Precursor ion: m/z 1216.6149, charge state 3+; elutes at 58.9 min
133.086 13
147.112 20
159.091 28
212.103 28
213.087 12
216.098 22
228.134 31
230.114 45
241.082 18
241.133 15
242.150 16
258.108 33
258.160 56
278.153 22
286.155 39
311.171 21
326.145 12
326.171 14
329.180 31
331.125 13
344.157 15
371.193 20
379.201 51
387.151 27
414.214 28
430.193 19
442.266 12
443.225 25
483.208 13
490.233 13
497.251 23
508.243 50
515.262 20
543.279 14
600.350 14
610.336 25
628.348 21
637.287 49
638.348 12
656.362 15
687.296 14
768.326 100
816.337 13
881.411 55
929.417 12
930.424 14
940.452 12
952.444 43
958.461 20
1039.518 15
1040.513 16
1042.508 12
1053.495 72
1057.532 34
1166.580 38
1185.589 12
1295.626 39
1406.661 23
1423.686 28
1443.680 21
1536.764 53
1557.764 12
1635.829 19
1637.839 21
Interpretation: WVQTLSDQVQEELLNTQVIQELTALMEETMK
Confidence in the match: high
Elemental formula: C158H259N39O55S2; Explained intensity: 86%; Backbone bonds with an ion: 22 of 30; Residues the ladder does not order: W1-V2, S6-Q8, L13-Q17
Identified fragments:
133.086 13 ?
147.112 20 y1
159.091 28 immonium W
212.103 28 int. QT-H2O
213.087 12 ?
216.098 22 int. NT
228.134 31 int. VQ
230.114 45 int. QT
241.082 18 ?
241.133 15 ?
242.150 16 int. IQ
258.108 33 int. QE
258.160 56 a2
278.153 22 y2
286.155 39 b2
311.171 21 int. VQT-H2O
326.145 12 int. NTQ-H2O
326.171 14 ?
329.180 31 int. VQT
331.125 13 int. SDQ
344.157 15 int. NTQ
371.193 20 int. IQE
379.201 51 y3
387.151 27 int. QEE
414.214 28 b3
430.193 19 int. SDQV
442.266 12 int. VQTL
443.225 25 int. NTQV
483.208 13 ?
490.233 13 y4-H2O
497.251 23 b4-H2O
508.243 50 y4
515.262 20 b4
543.279 14 ?
600.350 14 a5
610.336 25 b5-H2O
628.348 21 b5
637.287 49 y5
638.348 12 ?
656.362 15 ?
687.296 14 ?
768.326 100 y6
816.337 13 ?
881.411 55 y7
929.417 12 ?
930.424 14 ?
940.452 12 b8-H2O
952.444 43 y8
958.461 20 b8
1039.518 15 b9-H2O
1040.513 16 b9-NH3
1042.508 12 ?
1053.495 72 y9
1057.532 34 b9
1166.580 38 y10
1185.589 12 b10
1295.626 39 y11
1406.661 23 y12-NH3
1423.686 28 y12
1443.680 21 b12
1536.764 53 y13
1557.764 12 ?
1635.829 19 y14
1637.839 21 ?

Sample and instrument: Proteins were digested with trypsin. Mass spectrometer used: Q Exactive.